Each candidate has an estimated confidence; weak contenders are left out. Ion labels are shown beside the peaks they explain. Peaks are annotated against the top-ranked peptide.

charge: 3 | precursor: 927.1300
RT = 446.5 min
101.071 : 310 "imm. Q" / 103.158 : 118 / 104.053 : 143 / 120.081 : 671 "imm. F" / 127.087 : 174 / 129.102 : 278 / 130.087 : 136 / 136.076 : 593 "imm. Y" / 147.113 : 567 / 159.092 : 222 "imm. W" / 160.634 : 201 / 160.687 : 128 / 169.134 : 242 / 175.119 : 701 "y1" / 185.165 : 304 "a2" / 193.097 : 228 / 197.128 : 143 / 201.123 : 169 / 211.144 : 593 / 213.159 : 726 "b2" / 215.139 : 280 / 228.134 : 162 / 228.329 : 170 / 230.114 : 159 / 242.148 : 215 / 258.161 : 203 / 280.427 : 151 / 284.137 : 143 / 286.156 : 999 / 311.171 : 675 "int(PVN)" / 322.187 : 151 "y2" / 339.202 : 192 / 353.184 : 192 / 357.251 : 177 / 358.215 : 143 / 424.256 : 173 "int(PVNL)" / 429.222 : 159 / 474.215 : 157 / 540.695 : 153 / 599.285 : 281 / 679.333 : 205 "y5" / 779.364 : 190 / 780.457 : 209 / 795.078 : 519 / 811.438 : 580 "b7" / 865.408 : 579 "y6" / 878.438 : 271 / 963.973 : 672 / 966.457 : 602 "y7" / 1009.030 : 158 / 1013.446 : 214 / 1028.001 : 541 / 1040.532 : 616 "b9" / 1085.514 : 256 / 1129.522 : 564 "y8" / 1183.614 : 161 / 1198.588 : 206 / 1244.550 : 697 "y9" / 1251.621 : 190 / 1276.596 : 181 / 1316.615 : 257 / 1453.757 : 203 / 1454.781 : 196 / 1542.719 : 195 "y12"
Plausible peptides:
1) LVTDPWVTQPVNLADYTWEEVFR with an M+1 precursor (prob. 0.90)
PTMs: none
Elemental formula: C130H188N30O38
Bond coverage: 11 of 22
Precursor neutral mass: 2778.368 Da (M+1 peak)
Stretches of unproven order: L1-V2, T3-V7, T8-Q9, P10-V11, N12-A14, E19-V21

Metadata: The sample analysed here came from Homo sapiens. Experimental condition: material: ejaculated spermatozoa. The sample was digested using trypsin. The spectra were recorded with HCD fragmentation.